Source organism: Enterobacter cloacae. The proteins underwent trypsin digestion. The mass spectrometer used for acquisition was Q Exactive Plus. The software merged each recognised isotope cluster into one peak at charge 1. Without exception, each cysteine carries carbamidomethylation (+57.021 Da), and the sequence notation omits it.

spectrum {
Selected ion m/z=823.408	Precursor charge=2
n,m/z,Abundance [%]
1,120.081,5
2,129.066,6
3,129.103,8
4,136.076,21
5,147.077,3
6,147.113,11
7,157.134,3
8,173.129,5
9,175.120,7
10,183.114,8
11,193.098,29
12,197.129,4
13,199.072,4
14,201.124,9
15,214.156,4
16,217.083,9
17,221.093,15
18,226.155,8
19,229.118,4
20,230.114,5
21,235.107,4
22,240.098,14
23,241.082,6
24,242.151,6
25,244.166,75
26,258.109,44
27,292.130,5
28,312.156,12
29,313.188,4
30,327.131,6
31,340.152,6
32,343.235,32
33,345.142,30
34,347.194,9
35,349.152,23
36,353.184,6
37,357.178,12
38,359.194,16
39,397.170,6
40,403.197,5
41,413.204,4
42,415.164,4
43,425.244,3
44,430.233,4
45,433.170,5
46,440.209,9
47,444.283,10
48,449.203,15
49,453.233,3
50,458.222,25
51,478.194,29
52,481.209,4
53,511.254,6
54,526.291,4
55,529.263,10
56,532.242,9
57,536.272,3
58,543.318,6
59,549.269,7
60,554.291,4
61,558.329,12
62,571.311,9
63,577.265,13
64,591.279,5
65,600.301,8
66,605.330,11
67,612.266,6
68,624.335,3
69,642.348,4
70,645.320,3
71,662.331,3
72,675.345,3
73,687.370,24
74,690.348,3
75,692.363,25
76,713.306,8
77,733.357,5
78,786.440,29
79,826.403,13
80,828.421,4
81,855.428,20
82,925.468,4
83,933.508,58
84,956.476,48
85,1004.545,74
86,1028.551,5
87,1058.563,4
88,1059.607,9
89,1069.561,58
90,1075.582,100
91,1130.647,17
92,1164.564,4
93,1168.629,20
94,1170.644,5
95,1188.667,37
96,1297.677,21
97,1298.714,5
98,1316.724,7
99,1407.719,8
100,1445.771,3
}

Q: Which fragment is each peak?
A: immonium F = 120.081, y1-H2O = 129.103, immonium Y = 136.076, y1 = 147.113, a2 = 193.098, b2 = 221.093, y2-H2O = 226.155, y2 = 244.166, VDP internal = 312.156, b3 = 349.152, QEV internal = 357.178, y3 = 359.194, SFVD internal = 449.203, b4 = 478.194, a5 = 549.269, b5 = 577.265, y5 = 605.330, b6 = 690.348, y6 = 692.363, y7 = 855.428, y8 = 956.476, y9 = 1069.561, y10 = 1168.629, y11 = 1297.677, y12-H2O = 1407.719

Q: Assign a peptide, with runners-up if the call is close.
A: {"GYQEVITYSFVDPK": "99%"}

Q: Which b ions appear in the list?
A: b2, b3, b4, b5 and b6.